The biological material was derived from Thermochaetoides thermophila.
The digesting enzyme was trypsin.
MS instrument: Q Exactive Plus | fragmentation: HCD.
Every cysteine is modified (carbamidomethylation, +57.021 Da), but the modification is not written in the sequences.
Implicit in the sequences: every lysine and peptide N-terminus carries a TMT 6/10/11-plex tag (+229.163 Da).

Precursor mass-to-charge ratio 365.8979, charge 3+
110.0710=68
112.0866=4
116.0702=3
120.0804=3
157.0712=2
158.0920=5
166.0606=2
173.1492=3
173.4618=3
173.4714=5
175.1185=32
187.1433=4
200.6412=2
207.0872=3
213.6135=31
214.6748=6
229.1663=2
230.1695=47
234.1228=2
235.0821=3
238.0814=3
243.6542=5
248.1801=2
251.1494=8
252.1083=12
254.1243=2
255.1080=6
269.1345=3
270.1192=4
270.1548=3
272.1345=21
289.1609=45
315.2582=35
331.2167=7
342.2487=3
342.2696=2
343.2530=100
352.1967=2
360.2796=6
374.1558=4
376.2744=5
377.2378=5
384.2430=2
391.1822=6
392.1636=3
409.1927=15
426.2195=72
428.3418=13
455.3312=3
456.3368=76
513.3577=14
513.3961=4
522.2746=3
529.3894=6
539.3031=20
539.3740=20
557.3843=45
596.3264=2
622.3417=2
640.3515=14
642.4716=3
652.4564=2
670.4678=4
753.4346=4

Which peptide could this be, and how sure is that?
{"LITLHNR": "high"}

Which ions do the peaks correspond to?
110.0710 imm. H; 112.0866 imm. R-NH3; 158.0920 y(1)-NH3; 175.1185 y(1); 213.6135 y(3)++; 230.1695 whole tag; 251.1494 internal-LH; 252.1083 internal-HN; 270.1548 y(4)++; 272.1345 y(2)-NH3; 289.1609 y(2); 315.2582 a(1); 343.2530 b(1); 352.1967 internal-TLH; 409.1927 y(3)-NH3; 426.2195 y(3); 428.3418 a(2); 456.3368 b(2); 522.2746 y(4)-NH3; 529.3894 a(3); 539.3031 y(4); 539.3740 b(3)-H2O; 557.3843 b(3); 622.3417 y(5)-H2O; 640.3515 y(5); 642.4716 a(4); 652.4564 b(4)-H2O; 670.4678 b(4); 753.4346 y(6)

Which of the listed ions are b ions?
b1, b2, b3 and b4.

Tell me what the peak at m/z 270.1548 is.
The ion observed at m/z 270.1548 is y(4)++. It represents the last 4 residues (LHNR), charge 2+.

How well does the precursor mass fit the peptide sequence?
Calculation gives m/z 365.8994, hence an error of -4.1 ppm.